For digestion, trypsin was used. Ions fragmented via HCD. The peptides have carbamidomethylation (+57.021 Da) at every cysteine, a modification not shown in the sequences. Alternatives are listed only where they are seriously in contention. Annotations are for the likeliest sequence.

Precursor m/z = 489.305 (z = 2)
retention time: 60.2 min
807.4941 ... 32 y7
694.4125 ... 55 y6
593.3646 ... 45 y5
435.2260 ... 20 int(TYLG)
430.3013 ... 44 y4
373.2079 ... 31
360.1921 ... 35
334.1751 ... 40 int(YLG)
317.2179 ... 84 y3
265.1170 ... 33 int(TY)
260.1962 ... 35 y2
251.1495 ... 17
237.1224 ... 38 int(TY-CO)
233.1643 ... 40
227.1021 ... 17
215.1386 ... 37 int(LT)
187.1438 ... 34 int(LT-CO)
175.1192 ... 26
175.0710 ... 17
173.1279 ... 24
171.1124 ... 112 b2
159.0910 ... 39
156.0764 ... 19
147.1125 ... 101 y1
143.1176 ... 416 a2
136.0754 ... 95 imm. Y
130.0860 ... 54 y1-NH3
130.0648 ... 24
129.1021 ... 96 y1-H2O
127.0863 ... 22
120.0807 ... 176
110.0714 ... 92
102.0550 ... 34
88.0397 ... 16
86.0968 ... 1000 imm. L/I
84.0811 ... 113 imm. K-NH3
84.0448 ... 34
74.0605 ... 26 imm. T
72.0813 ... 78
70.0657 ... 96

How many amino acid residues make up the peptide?
Number of residues: 9.

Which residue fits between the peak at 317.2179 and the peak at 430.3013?
The gap amounts to 113.0834; the matching residue is leucine or isoleucine (L/I) at residue mass 113.0841.

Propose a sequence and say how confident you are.
1) GLLTYLGLK [99%]